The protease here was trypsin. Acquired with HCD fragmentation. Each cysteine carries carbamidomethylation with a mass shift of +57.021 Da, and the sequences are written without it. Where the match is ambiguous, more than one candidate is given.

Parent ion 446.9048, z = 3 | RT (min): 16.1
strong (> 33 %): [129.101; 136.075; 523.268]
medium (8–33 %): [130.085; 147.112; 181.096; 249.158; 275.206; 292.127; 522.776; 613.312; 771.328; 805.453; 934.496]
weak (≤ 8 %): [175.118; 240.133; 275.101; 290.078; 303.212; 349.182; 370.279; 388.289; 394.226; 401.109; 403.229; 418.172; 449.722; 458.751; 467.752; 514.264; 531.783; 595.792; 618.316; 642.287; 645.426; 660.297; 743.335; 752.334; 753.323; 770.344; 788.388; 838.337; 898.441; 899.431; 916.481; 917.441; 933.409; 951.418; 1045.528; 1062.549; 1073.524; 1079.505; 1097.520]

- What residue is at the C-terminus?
  Lysine [K].

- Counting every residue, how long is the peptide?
  It contains 10 residues.

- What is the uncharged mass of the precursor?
  M = (m/z − 1.00728) × 3 = 1337.693 Da.

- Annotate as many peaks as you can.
  129.101 = y1-H2O; 130.085 = y1-NH3; 136.075 = immonium Y; 147.112 = y1; 249.158 = a2; 275.206 = y2; 290.078 = EC internal; 292.127 = YQ internal; 370.279 = y3-H2O; 388.289 = y3; 394.226 = y6-H2O++; 403.229 = y6++; 418.172 = CEK internal; 458.751 = y7-H2O++; 467.752 = y7++; 522.776 = y8-H2O++; 523.268 = y8-NH3++; 531.783 = y8++; 613.312 = y9++; 645.426 = y5; 805.453 = y6; 916.481 = y7-H2O; 933.409 = b7-H2O; 934.496 = y7; 951.418 = b7; 1045.528 = y8-NH3; 1062.549 = y8

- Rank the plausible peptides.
  LYQECEKLKK - 0.99

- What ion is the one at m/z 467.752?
  The ion y7++ accounts for m/z 467.752: the last 7 residues (ECEKLKK), charge 2+.

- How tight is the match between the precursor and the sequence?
  Compared with the calculated m/z (446.9077), the error amounts to -6.5 ppm.